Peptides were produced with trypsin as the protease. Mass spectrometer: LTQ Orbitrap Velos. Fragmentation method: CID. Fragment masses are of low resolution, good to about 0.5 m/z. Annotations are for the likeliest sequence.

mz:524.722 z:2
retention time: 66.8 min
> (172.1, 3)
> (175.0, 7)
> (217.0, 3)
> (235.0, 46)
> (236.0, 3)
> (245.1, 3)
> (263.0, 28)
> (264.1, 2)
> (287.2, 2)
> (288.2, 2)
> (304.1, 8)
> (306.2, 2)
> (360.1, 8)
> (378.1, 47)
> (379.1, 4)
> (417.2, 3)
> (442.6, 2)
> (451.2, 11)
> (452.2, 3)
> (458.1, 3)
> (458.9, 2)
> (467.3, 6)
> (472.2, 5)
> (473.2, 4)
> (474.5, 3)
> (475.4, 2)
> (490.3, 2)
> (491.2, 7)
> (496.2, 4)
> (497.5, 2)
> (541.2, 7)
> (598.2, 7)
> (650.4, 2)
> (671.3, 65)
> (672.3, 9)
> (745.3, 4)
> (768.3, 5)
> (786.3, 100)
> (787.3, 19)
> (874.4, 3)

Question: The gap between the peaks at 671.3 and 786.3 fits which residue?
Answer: That is a gap of 115.0, so it matches aspartate (D) (residue mass 115.0).

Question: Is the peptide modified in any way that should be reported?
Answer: None to report.

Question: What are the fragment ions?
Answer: {"175.0": "y1", "304.1": "y2", "451.2": "y3", "671.3": "y5", "786.3": "y6", "467.3": "y7++", "263.0": "b2", "378.1": "b3", "541.2": "b4", "598.2": "b5", "745.3": "b6", "874.4": "b7", "287.2": "y2-NH3", "490.3": "y4-H2O", "491.2": "y4-NH3", "768.3": "y6-H2O", "245.1": "b2-H2O", "360.1": "b3-H2O", "235.0": "a2", "379.1": "b3 M+1", "452.2": "y3 M+1", "672.3": "y5 M+1", "787.3": "y6 M+1"}

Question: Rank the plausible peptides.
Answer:
1. DFDYGFER (confident)

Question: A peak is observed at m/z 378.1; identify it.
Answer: m/z 378.1 is identified as b3, representing the first 3 residues (DFD), charge 1+.

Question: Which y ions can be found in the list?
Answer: y1, y2, y3, y5, y6 and y7.

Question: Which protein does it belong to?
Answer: Transcription termination/antitermination protein NusA (nusA, Q5ZZV4, Mesomycoplasma hyopneumoniae), residues 497 to 504.

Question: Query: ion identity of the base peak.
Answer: The peak at m/z 786.3 is the ion y6, which here means the last 6 residues (DYGFER), charge 1+.